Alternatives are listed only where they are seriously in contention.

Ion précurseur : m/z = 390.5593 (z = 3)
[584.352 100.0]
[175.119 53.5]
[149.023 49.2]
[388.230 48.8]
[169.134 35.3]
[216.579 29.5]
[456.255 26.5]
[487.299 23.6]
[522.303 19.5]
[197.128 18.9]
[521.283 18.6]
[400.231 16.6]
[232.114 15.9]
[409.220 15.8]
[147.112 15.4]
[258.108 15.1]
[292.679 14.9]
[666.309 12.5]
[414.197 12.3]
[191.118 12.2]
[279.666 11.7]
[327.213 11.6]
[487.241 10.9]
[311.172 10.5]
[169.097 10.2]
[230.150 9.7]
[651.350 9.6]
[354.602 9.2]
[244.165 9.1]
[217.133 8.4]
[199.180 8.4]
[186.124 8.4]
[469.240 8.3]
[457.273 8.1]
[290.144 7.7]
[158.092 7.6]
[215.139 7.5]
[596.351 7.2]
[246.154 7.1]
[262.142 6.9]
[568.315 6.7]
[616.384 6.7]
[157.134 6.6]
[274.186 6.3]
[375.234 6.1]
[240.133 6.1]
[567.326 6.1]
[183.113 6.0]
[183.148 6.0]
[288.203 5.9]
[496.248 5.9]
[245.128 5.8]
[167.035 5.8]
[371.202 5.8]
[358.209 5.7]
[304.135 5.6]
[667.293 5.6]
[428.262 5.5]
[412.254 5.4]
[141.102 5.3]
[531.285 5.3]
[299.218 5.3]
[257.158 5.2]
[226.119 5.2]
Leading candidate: TKQEVPVNVR [99%]
Mods: none
Elemental formula: C50H88N16O16
Monoisotopic mass: 1168.6564 Da
Matched intensity: 35%
Bond coverage: 7 of 9
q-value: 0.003
Precursor neutral mass: 1168.656 Da
Order not fixed by the main ion series: T1-K2, E4-V5
Fragment annotation: 175.119: y1, 274.186: y2, 388.230: y3, 487.299: y4, 584.352: y5, 292.679: y5²⁺, 230.150: b2, 358.209: b3, 158.092: y1-NH3, 257.158: y2-NH3, 371.202: y3-NH3, 567.326: y5-NH3, 469.240: b4-H2O, 311.172: int PVN

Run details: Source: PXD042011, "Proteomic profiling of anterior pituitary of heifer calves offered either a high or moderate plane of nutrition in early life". Biological source: Bos taurus. Sample details: material: anterior pituitary; treatment: high plane of nutrition; time: 21 weeks of age. Proteins were proteolysed with trypsin. Instrument and fragmentation method: Q Exactive HF, HCD.